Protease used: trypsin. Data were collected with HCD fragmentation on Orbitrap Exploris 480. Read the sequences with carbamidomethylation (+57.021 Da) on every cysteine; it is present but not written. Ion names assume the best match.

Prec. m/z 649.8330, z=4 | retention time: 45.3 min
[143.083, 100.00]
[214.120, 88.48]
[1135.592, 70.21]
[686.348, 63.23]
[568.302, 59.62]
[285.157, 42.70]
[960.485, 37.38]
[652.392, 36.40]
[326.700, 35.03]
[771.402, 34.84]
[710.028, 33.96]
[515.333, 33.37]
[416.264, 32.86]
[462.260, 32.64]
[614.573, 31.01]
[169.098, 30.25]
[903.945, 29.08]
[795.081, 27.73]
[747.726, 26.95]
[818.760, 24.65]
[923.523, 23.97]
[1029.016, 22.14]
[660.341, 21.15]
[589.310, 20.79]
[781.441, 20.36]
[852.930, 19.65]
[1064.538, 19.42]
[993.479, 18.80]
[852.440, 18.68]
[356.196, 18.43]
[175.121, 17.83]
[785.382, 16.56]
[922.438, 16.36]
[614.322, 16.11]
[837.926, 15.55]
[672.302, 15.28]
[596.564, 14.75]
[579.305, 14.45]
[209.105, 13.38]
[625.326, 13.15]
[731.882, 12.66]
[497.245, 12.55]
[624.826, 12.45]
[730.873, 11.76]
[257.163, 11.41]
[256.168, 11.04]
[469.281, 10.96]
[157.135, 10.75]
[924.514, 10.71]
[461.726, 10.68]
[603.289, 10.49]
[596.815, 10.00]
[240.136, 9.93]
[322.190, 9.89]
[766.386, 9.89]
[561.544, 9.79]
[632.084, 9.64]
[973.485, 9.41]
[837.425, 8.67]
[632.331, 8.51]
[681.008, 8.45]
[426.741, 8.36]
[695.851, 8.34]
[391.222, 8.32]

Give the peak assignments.
175.121 = y1+ +R, 416.264 = y3+ +LQ, 515.333 = y4+ +V, 652.392 = y5+ +H, 326.700 = y5++, 781.441 = y6+ +E, 391.222 = y6++, 426.741 = y7++ +A, 462.260 = y8++ +A, 1135.592 = y10+ +PD, 568.302 = y10++, 903.945 = y16++, 960.485 = y17++ +L, 1029.016 = y18++ +H, 686.348 = y18+++, 1064.538 = y19++ +A, 710.028 = y19+++, 747.726 = y20+++ +L, 771.402 = y21+++ +A, 795.081 = y22+++ +A, 596.564 = y22++++, 818.760 = y23+++ +A, 614.322 = y23++++, 632.084 = y24++++ +A, 143.083 = b2+ +AA, 214.120 = b3+ +A, 285.157 = b4+ +A, 356.196 = b5+ +A, 469.281 = b6+ +L, 837.425 = b17++, 257.163 = a4+, 209.105 = int(AH), 256.168 = int(AAL), 322.190 = int(LAH), 596.815 = y22++++ iso1, 614.573 = y23++++ iso1, 632.331 = y24++++ iso1, 837.926 = b17++ iso1

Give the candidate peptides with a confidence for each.
AAAAALAHLVERDGDPDAAEHVLQR, secure